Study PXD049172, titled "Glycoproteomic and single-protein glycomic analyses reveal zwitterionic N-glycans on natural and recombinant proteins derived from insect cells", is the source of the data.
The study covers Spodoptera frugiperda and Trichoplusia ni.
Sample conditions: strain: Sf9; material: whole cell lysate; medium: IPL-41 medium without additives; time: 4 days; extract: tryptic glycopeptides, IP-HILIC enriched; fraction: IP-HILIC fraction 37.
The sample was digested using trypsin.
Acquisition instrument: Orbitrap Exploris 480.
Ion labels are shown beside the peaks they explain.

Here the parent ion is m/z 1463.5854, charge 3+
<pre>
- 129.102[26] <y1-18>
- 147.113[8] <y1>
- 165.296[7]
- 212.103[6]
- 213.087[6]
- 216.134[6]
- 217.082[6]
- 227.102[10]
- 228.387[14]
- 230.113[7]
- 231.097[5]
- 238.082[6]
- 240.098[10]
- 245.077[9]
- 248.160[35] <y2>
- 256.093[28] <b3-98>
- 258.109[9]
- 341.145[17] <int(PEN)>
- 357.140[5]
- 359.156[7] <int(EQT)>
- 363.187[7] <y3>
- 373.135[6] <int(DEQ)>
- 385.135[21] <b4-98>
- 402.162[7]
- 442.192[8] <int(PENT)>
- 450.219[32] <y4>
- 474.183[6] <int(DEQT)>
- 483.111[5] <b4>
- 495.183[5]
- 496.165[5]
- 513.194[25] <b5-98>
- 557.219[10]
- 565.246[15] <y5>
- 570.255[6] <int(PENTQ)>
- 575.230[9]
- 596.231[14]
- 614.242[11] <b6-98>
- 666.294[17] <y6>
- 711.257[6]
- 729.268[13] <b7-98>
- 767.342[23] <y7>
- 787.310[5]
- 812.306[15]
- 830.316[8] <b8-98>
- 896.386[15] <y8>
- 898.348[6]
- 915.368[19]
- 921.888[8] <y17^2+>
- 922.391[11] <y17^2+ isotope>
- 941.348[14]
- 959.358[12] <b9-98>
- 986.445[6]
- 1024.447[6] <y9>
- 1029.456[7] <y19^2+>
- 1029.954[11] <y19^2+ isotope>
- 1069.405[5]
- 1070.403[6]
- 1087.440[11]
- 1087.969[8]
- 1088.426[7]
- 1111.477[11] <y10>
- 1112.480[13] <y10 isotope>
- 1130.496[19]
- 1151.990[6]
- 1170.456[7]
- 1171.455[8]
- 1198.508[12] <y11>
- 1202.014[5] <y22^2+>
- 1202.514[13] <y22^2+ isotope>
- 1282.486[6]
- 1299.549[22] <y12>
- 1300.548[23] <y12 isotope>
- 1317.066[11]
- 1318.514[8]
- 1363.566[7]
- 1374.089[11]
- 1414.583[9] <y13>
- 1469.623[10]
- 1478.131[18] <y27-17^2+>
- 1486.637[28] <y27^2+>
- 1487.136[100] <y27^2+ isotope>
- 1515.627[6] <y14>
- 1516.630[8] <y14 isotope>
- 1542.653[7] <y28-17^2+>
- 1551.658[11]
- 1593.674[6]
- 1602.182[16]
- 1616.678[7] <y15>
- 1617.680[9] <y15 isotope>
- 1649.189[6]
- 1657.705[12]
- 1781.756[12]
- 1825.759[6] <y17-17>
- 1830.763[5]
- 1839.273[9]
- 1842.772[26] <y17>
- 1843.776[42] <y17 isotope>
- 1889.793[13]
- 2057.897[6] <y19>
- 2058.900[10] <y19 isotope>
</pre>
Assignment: S(ph)ADEQTDTEQTEPENTQTEDSKPETTDTSSQETTDSDTK isolated at M+2 (45%); else S(ph)ADEQTDTEQTEPEN(deam)TQTEDSKPETTDTSSQETTDSDTK isolated at M+1 (30%); else S(ph)ADEQTDTEQTEPENTQ(deam)TEDSKPETTDTSSQETTDSDTK isolated at M+1 (25%)
The extra dalton could be deamidation or an isotope peak.
Measured neutral mass: 4387.734 Da (M+2 peak)